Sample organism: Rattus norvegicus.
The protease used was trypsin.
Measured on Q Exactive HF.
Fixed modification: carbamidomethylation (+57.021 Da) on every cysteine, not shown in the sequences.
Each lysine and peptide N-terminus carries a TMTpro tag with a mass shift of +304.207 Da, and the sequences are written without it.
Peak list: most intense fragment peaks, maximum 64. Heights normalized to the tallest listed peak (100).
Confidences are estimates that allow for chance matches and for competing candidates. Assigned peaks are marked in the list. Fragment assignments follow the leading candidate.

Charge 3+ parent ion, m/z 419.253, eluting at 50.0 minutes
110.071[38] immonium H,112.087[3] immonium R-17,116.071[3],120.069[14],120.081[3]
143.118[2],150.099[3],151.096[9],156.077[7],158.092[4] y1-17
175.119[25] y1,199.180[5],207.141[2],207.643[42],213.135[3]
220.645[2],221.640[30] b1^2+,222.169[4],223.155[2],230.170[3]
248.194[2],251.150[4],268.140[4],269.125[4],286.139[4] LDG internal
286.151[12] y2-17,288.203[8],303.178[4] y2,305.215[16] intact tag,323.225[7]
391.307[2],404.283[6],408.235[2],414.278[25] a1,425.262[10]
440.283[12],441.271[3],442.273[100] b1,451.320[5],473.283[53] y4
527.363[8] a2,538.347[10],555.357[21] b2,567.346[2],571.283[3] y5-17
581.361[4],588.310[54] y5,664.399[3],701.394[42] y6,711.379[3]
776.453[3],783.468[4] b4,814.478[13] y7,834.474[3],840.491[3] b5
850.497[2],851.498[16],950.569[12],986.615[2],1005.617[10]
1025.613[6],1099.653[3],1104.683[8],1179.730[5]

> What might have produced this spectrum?
HLLDGIQR (prob. 0.99)

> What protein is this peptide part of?
Cysteine sulfinic acid decarboxylase (Csad, Q64611), residues 288 to 295.